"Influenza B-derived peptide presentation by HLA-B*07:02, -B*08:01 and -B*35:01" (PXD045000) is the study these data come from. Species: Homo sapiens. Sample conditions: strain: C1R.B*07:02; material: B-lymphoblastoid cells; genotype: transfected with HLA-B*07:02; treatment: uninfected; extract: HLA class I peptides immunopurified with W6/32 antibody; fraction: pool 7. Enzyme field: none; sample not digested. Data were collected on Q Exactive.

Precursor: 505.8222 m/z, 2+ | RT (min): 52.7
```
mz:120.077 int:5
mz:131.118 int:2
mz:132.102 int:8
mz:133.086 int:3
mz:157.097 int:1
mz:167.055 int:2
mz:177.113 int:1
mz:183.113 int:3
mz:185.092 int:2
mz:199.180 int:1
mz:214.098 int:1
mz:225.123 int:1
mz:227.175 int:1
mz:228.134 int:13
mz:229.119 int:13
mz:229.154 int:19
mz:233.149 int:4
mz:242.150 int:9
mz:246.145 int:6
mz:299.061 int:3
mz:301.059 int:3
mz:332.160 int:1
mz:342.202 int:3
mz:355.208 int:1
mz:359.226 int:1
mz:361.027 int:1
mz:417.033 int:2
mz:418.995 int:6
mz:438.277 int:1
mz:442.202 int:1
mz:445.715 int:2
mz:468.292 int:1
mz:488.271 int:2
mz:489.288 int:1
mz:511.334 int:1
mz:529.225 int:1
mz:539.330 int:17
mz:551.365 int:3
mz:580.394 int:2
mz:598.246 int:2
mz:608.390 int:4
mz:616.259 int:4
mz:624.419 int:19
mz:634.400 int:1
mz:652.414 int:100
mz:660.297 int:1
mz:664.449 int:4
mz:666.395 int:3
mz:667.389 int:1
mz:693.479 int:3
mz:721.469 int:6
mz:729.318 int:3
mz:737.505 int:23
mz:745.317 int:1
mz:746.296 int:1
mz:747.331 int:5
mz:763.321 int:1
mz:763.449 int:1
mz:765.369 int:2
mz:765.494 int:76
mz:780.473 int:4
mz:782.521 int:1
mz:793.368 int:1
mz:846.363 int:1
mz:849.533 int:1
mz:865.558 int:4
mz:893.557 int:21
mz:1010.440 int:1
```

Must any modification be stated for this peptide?
No, none to report.

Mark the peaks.
246.145	y2 +QV
359.226	y3 +L
355.208	b3 +TPR
468.292	b4 +L
539.330	b5 +A
652.414	b6 +I
765.494	b7 +L
893.557	b8 +Q
228.134	y2-H2O
229.119	y2-NH3
342.202	y3-NH3
634.400	b6-H2O
438.277	b8-H2O++
511.334	a5
624.419	a6
737.505	a7
865.558	a8
199.180	internal-IL-CO
227.175	internal-IL
242.150	internal-LQ
551.365	internal-PRLAI
664.449	internal-PRLAIL

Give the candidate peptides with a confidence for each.
TPRLAILQV
Match confidence: confident

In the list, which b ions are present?
b3, b4, b5, b6, b7 and b8.

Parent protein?
C-1-tetrahydrofolate synthase, cytoplasmic (MTHFD1, P11586), residues 35 to 43.

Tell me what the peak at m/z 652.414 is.
What appears at m/z 652.414 is b6, namely the first 6 residues (TPRLAI), charge 1+.